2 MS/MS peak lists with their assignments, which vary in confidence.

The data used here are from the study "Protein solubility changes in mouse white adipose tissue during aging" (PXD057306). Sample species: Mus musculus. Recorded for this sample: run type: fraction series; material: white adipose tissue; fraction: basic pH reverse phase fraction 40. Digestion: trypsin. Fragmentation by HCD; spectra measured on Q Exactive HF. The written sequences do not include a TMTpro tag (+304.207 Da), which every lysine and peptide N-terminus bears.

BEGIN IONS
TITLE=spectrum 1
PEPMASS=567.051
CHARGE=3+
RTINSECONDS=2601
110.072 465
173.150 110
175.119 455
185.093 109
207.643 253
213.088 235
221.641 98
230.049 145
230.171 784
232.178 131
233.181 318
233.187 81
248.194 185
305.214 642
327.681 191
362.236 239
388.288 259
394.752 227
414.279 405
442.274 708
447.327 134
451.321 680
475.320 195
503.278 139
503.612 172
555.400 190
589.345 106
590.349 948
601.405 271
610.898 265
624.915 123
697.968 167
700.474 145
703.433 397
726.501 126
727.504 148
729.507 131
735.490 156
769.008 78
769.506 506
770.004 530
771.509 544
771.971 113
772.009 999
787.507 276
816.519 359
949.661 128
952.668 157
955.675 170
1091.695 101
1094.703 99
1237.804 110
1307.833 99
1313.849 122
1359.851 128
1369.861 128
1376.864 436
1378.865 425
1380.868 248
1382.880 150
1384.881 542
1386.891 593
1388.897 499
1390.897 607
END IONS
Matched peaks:
305.214 tag ion
362.236 b1+
447.327 a2+
451.321 y1+
475.320 b2+
555.400 y4++
590.349 b3+
624.915 b6++
703.433 b4+
816.519 b5+
ID: GIDLLKK
Match probability: 65%
Competing matches: GLDLLKK - 30%
Observed mass: 1698.131 Da

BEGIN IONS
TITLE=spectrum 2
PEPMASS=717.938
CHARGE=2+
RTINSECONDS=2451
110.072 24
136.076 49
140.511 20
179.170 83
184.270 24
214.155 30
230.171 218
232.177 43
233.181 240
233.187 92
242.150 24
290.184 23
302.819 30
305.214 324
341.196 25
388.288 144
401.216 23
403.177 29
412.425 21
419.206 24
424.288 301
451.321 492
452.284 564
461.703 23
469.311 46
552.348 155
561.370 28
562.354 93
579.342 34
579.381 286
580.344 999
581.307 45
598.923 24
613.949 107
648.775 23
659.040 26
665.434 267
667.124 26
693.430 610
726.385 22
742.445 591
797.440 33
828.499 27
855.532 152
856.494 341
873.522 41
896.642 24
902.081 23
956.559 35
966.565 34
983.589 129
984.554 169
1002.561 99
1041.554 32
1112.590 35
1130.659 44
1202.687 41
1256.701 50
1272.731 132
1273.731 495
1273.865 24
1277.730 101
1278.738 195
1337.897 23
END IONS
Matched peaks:
305.214 tag ion
424.288 a1+
451.321 y1+
452.284 b1+
552.348 a2+
580.344 b2+
855.532 y5+
956.559 a6+
966.565 y6-NH3+
983.589 y6+
984.554 b6+
ID: FQSGLFK
Match probability: 60%
Observed mass: 1433.861 Da